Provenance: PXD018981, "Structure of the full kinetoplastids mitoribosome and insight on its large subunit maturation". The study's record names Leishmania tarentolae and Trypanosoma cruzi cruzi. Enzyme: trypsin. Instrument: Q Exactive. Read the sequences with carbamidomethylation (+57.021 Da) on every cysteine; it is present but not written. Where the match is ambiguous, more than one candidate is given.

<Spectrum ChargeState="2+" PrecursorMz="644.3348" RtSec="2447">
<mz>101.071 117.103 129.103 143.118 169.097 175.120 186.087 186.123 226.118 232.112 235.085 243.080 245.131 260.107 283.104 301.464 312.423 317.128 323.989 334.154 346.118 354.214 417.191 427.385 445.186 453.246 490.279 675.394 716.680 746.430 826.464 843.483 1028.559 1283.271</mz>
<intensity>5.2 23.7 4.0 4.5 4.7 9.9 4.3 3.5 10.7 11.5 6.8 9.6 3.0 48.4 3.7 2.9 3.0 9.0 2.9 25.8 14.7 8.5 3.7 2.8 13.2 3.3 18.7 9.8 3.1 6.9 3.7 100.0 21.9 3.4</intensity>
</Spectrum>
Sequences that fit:
* VCGQPAGKPFAR	high
PTMs: only the fixed ones
Molecular formula: C56H90N18O15S
Calculated mass: 1286.6554 Da
Precursor mass error: -0.3 ppm
Explained intensity: 76%
From protein: Uncharacterized protein (LtaPh_3028900, A0A640KMF6)
Observed mass: 1286.655 Da
Residues whose order the peaks leave open: V1-C2, G7-K8, P9-A11
Peak annotations: 843.48 -> y8 | 260.11 -> b2 | 1028.56 -> y10 | 490.28 -> y4 | 346.12 -> int. CGQ | 445.19 -> b4 | 232.11 -> a2 | 226.12 -> int. QP | 175.12 -> y1 | 675.39 -> y6 | 317.13 -> b3 | 354.21 -> int. PAGK | 746.43 -> y7 | 101.07 -> Imm-Q | 169.10 -> int. PA | 186.09 -> int. GQ | 826.46 -> y8-NH3 | 417.19 -> a4 | 186.12 -> int. GK | 245.13 -> int. PF